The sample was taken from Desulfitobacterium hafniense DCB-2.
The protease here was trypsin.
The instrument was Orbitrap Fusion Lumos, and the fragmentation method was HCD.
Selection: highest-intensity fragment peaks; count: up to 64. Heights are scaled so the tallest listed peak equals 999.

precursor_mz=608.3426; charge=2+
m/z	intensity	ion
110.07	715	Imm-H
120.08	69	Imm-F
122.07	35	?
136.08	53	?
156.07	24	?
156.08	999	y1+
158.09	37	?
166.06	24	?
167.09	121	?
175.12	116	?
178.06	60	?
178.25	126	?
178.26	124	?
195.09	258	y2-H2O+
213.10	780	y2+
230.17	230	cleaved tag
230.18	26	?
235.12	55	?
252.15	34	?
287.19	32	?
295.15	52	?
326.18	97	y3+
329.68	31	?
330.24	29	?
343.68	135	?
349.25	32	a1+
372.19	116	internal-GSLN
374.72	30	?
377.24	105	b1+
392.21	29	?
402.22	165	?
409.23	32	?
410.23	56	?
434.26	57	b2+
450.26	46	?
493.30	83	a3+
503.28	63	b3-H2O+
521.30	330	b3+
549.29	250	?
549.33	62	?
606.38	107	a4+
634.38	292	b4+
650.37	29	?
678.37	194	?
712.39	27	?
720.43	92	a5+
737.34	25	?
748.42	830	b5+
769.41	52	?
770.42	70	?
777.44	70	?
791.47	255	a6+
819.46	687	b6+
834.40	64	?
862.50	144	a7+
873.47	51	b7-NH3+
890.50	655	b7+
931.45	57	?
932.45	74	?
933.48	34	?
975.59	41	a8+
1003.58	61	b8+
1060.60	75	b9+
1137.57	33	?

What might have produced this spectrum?
(tmt)-FGSLNAAIGH (99%)

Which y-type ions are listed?
y1, y2 and y3.

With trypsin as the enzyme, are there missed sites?
No site was missed.

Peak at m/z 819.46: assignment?
m/z 819.46 is b6+: the first 6 residues (FGSLNA), charge 1+.

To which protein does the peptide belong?
Cobalamin synthesis protein P47K (Dhaf_1916, B8FR41), residues 262 to 271.